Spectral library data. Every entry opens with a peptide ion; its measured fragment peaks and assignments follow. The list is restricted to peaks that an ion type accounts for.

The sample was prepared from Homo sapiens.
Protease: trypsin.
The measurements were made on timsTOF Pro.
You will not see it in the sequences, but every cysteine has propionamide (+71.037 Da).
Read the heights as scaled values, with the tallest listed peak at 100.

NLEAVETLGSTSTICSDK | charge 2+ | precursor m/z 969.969
228.135,4 = b2
349.171,10 = y3
357.177,23 = b3
411.188,5 = b4-17
428.215,46 = b4
499.288,9 = a5
510.257,3 = b5-17
523.219,31 = y4
527.283,36 = b5
628.330,5 = a6
636.300,12 = y5
639.299,4 = b6-17
656.326,23 = b6
729.382,3 = a7
737.351,8 = y6
739.358,21 = b7-18
757.373,22 = b7
824.382,20 = y7
842.457,2 = a8
852.447,27 = b8-18
870.458,15 = b8
910.450,2 = b9-17
925.427,19 = y8
927.477,13 = b9
997.489,2 = b10-17
1012.458,31 = y9
1014.510,6 = b10
1051.474,6 = y10-18
1069.480,100 = y10
1097.540,6 = b11-18
1182.562,37 = y11
1283.612,35 = y12
1394.636,2 = y13-18
1412.652,33 = y13
1511.717,12 = y14
1582.759,5 = y15
1711.805,6 = y16
1938.930,17 = p
P(correct): 99%

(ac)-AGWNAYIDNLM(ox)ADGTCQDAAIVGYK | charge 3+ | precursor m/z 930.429
329.161,14 = a3
357.155,16 = b3
367.202,35 = y3
466.264,47 = y4
471.201,40 = b4
542.239,100 = b5
579.352,21 = y5
650.393,11 = y6
705.302,27 = b6
721.424,18 = y7
818.379,32 = b7
836.447,16 = y8
964.506,30 = y9
1138.553,35 = y10
1143.517,16 = b10-17
1296.629,7 = y12
1411.650,13 = y13
1482.689,12 = y14
2084.980,13 = y19
2230.007,15 = y20-18
2248.030,34 = y20
2301.049,10 = y21-18
2319.049,11 = y21
2369.123,10 = y22-64
2415.095,17 = y22-18
2433.105,21 = y22
P(correct): 99%

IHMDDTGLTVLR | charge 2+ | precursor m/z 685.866
251.154,12 = b2
382.191,3 = b3
488.313,3 = y4
601.402,3 = y5
612.243,6 = b5
658.424,8 = y6
676.851,7 = p-18^2
759.475,16 = y7
874.499,25 = y8
966.445,4 = b9-18
989.525,50 = y9
1120.565,82 = y10
1257.627,91 = y11
1370.706,100 = p
P(correct): 99%